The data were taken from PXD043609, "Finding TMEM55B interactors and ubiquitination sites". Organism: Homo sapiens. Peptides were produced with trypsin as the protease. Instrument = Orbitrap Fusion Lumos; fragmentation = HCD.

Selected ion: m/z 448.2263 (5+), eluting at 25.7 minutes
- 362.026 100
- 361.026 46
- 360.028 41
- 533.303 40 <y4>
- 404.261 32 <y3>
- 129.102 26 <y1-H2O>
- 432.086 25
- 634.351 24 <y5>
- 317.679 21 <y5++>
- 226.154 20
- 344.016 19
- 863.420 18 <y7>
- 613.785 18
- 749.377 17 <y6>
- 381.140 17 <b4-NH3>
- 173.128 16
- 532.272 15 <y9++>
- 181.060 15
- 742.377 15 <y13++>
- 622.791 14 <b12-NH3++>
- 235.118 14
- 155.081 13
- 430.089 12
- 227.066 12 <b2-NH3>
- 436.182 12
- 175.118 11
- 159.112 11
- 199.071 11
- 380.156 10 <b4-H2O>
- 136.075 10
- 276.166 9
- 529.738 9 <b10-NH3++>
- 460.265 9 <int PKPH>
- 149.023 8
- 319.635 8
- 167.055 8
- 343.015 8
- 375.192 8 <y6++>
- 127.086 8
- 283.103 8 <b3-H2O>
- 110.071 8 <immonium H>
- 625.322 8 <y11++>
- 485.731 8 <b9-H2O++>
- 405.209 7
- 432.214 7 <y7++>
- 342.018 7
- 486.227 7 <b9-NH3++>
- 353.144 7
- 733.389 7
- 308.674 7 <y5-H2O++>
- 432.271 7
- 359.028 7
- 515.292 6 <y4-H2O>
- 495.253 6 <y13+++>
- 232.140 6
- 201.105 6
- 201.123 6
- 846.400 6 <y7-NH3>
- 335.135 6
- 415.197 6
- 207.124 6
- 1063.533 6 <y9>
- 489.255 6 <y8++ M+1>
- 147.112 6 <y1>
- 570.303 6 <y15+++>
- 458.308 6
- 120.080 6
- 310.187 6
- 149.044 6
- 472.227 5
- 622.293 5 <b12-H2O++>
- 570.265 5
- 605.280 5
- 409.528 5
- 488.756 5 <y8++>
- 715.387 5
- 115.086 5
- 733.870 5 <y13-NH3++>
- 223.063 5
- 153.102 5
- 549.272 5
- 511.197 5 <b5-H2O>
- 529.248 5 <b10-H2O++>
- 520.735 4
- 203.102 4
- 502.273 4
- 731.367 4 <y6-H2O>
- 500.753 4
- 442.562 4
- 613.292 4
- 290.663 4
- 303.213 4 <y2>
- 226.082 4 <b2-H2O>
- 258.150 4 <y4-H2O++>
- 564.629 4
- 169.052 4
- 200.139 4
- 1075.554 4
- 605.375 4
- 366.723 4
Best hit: QDGPMPKPHSVSLNDTETRK (0.99)
Calculated monoisotopic mass: 2236.0906 Da | Precursor error: +2.0 ppm | Backbone bonds with an ion: 12 of 19 | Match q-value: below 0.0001 | Protein match: Vesicle-associated membrane protein-associated protein A (VAPA, Q9P0L0) | Protein's organism: Homo sapiens | Neutral mass: 2236.095 Da